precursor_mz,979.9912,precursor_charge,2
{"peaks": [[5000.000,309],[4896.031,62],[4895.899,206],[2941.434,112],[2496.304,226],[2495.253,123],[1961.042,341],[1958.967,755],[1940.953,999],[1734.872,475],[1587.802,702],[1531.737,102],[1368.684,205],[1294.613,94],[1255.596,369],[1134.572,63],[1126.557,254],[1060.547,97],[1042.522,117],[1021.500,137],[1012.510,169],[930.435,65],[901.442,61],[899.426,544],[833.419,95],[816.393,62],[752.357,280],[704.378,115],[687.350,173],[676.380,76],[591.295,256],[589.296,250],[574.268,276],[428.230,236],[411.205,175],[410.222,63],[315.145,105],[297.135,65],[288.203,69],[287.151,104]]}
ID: QWLYLENIFYGEDIR (prob. 50%); alternatively QWIYLENIFYGEDIR (prob. 50%)
Observed mass: 1957.968 Da
Annotation (best match):
m/z 1958.967: parent
m/z 899.426: y7
m/z 1255.596: y10
m/z 752.357: y6
m/z 574.268: b4-NH3
m/z 591.295: b4
m/z 1126.557: y9
m/z 589.296: y5
m/z 428.230: b3
m/z 1368.684: y11
m/z 411.205: b3-NH3
m/z 687.350: b5-NH3
m/z 1012.510: y8
m/z 704.378: b5
m/z 315.145: b2
m/z 287.151: a2
m/z 1531.737: y12
m/z 1060.547: b8
m/z 833.419: b6
m/z 676.380: a5
m/z 288.203: y2
m/z 297.135: b2-H2O
m/z 930.435: b7-NH3
m/z 410.222: b3-H2O
m/z 816.393: b6-NH3

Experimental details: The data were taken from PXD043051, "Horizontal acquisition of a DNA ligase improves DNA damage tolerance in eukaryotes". Sample organism: Adineta vaga. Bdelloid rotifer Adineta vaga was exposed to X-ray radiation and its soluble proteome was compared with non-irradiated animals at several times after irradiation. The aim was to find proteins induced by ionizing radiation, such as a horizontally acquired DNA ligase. Conditions of this sample: material: whole animal soluble protein extract. The enzyme used for digestion was trypsin. Acquisition instrument: timsTOF Pro.